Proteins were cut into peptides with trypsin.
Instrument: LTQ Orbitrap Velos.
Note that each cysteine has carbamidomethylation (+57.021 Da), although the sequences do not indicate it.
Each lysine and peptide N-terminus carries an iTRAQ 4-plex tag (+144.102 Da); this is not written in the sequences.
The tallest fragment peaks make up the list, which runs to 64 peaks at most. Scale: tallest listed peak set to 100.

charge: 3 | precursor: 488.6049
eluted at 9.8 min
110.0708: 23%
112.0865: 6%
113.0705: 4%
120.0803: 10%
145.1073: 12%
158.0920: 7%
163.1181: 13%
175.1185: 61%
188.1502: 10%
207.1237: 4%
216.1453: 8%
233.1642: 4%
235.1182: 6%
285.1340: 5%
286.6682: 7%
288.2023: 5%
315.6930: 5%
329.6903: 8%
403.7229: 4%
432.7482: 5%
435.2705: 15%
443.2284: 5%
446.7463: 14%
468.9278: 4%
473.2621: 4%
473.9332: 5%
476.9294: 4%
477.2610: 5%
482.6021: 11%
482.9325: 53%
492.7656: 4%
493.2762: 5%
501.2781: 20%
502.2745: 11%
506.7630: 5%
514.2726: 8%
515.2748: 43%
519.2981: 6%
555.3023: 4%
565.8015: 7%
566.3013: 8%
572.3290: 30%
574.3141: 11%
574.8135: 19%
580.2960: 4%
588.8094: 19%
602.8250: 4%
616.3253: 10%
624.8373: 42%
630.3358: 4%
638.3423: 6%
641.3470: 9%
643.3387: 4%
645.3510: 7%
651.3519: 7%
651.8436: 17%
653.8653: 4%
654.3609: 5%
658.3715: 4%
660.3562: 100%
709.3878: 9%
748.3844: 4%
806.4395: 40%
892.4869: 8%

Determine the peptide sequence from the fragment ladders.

The precursor appears at m/z 488.6049 with charge 3+; its neutral mass is 1462.793 Da.

Starting from water plus a proton (19.018), the y series reads from the C-terminus:
y1 175.1185: +156.1007 = R
y2 288.2023: +113.0838 = L/I
y3 435.2705: +147.0682 = F
y4 572.3290: +137.0585 = H
y5 709.3878: +137.0588 = H
y6 806.4395: +97.0517 = P
Subtracting the last y ion from MH+: 657.36 = unidentified residues

Reading the b ions from the N-terminus, with a proton (1.007) as the start:
b1 216.1453: +215.1380 = A with the terminal +144.10
b 502.2745: +286.1292 = unidentified residues
b 658.3715: +156.0970 = R
b 892.4869: +234.1154 = a gap consistent with A + Y, or F + S, or H + P

What the steps support is A<286.1292>RPHHFLR; they leave the rest open. L stands for leucine or isoleucine, which have the same mass.

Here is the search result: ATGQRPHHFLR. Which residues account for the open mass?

286.1292 = TGQ (calculated 286.128)
Total: 1462.803 Da calculated, 1462.793 Da from the precursor.

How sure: very strong
Peak identities:
ion	m/z
y1	175.1185
y2	288.2023
y3	435.2705
y4	572.3290
y4^2+	286.6682
y5	709.3878
y6	806.4395
y6^2+	403.7229
y9^2+	574.3141
y10^2+	624.8373
b1	216.1453
b4	502.2745
b5	658.3715
b5^2+	329.6903
b7	892.4869
b7^2+	446.7463
b8^2+	515.2748
b9^2+	588.8094
b10^2+	645.3510
y1-NH3	158.0920
y4-NH3	555.3023
y7-NH3^2+	473.2621
y9-NH3^2+	565.8015
y10-NH3^2+	616.3253
b5-NH3	641.3470
b8-NH3^2+	506.7630
b9-NH3^2+	580.2960
a1	188.1502
prec-H2O^3+	482.6021
prec-NH3^3+	482.9325
internal-PH-CO	207.1237
internal-PH	235.1182
internal-HF	285.1340
internal-TGQR	443.2284
imm H	110.0708
imm R-NH3	112.0865
imm F	120.0803
tag ion	145.1073
y9-NH3^2+ M+1	566.3013